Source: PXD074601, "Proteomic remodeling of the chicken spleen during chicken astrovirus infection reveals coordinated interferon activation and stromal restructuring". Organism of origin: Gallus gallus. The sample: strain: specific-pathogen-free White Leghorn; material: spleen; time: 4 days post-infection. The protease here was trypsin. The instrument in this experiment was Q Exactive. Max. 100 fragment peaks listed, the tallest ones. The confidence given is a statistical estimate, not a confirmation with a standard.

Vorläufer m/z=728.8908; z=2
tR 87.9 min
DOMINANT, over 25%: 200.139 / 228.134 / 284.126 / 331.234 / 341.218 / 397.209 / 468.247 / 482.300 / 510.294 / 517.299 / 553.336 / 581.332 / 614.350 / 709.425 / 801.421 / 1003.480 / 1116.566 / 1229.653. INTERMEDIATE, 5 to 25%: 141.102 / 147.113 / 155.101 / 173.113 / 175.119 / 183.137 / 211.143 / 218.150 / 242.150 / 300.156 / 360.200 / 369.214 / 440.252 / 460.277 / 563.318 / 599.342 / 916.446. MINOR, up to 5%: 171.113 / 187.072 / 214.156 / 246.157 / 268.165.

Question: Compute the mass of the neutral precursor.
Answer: M = (m/z − 1.00728) × 2 = 1455.767 Da.

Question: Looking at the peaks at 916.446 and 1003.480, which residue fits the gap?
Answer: Subtraction gives 87.034, which matches the residue mass of serine (S) (87.032).

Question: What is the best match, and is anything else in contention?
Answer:
- NILLSDAQLENAR - 0.99

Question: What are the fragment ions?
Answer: 200.139 a2, 1003.480 y9, 228.134 b2, 1116.566 y10, 1229.653 y11, 341.218 b3, 801.421 y7, 916.446 y8, 360.200 y3, 175.119 y1, 242.150 QL internal, 187.072 DA internal, 246.157 y2, 214.156 QL-CO internal